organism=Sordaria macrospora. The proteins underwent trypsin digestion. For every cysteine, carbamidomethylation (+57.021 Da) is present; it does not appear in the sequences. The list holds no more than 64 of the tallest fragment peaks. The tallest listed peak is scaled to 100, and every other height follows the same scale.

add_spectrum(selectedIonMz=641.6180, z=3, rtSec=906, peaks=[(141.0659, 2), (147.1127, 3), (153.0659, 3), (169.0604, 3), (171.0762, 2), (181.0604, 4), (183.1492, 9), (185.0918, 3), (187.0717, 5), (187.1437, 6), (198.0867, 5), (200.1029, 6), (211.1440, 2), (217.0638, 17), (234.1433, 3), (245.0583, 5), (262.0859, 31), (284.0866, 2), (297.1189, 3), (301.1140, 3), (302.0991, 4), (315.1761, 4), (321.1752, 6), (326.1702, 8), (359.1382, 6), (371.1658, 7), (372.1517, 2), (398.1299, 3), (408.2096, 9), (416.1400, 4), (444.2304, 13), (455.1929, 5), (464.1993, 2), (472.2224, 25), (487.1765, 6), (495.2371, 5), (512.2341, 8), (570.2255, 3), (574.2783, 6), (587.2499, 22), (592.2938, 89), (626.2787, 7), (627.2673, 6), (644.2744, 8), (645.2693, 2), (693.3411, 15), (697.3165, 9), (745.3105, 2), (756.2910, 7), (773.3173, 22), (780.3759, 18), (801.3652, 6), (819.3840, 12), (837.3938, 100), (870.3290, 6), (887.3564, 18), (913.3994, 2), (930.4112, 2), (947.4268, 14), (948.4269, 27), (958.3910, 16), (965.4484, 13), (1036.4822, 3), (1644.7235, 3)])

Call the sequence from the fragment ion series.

Precursor: m/z 641.6180; charge: 3+; neutral mass: 1921.832 Da.

y ladder, starting at 19.018 for water plus a proton, read from the C-terminus:
y1 147.1127: +128.0949 = K
y2 234.1433: +87.0306 = S
y3 321.1752: +87.0319 = S
y4 408.2096: +87.0344 = S
y5 495.2371: +87.0275 = S
y6 592.2938: +97.0567 = P
y7 693.3411: +101.0473 = T
y8 780.3759: +87.0348 = S
y9 837.3938: +57.0179 = G
y10 965.4484: +128.0546 = Q
y11 1036.4822: +71.0338 = A
MH+ - last y ion: 886.36 = a gap (residues unknown)

Here is the b series, read from the N-terminus and starting from a proton (1.007):
b2 262.0859: +261.0786 = a gap that fits C(+57.02) + T, or M(+15.99) + N (order open)
b3 359.1382: +97.0523 = P
b4 472.2224: +113.0842 = L/I
b5 587.2499: +115.0275 = D
b6 644.2744: +57.0245 = G
b7 773.3173: +129.0429 = E
b8 887.3564: +114.0391 = N
b9 958.3910: +71.0346 = A

What the steps support is [261.0786 Da]PLDGENAQGSTPSSSSK; they leave the rest open. Leu and Ile weigh the same, so both are written L.

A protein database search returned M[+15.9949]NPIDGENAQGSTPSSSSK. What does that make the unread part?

Gap 261.0786 -> M[+15.9949]N (261.078)
Calculated mass 1921.832 Da; observed 1921.832 Da.

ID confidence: high
Marked peaks:
mz,ion
837.3938,y9
592.2938,y6
262.0859,b2
948.4269,y10-NH3
472.2224,b4
773.3173,b7
587.2499,b5
887.3564,b8
780.3759,y8
958.3910,b9
693.3411,y7
965.4484,y10
444.2304,a4
819.3840,y9-H2O
183.1492,PI-CO internal
408.2096,y4
644.2744,b6
326.1702,PID internal
512.2341,PIDGE internal
626.2787,PIDGEN internal
756.2910,b7-NH3
371.1658,NAQG internal
321.1752,y3
870.3290,b8-NH3
200.1029,AQ internal
359.1382,b3
574.2783,y6-H2O
495.2371,y5
187.0717,GE internal
245.0583,b2-NH3
198.0867,b2-CH4SO
455.1929,b4-NH3
302.0991,DGE internal
416.1400,DGEN internal
1644.7235,y17-NH3
234.1433,y2
570.2255,b5-NH3
147.1127,y1
301.1140,GEN internal
1036.4822,y11
185.0918,PS internal
169.0604,GE-H2O internal
284.0866,DGE-H2O internal
372.1517,GENA internal
211.1440,PI internal